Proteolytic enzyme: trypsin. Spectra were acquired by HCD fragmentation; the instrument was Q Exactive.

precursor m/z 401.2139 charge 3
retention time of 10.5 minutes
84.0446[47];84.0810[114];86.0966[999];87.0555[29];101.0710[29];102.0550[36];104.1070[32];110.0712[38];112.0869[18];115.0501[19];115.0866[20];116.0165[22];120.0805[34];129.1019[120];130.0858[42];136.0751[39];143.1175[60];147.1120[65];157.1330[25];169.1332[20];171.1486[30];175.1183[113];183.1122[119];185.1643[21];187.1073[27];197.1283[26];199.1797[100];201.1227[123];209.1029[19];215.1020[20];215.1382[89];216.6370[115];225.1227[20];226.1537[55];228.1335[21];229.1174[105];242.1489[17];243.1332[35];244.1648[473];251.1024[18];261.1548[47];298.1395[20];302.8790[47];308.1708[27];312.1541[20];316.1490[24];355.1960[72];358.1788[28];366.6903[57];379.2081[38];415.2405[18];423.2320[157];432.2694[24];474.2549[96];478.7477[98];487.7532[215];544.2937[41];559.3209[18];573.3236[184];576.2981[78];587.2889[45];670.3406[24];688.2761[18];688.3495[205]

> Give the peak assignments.
84.0446 (E-H2O immonium), 86.0966 (L/I immonium), 87.0555 (a2), 101.0710 (Q immonium), 102.0550 (E immonium), 112.0869 (R-NH3 immonium), 115.0501 (b2), 175.1183 (y1), 216.6370 (y3²⁺), 228.1335 (b3), 358.1788 (y6-NH3²⁺), 366.6903 (y6²⁺), 415.2405 (y3-NH3), 423.2320 (y7²⁺), 432.2694 (y3), 478.7477 (y8-H2O²⁺), 487.7532 (y8²⁺), 544.2937 (y9²⁺), 587.2889 (y5-NH3)

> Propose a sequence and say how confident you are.
GGLELQGDTRR
Confidence: 99%

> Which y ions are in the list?
y1, y3, y6, y7, y8 and y9.

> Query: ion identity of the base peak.
The annotation at m/z 86.0966 is L/I immonium, which stands for the immonium ion of leucine or isoleucine.

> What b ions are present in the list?
b2 and b3.

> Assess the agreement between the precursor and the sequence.
Expected m/z 401.2143; deviation -1.0 ppm.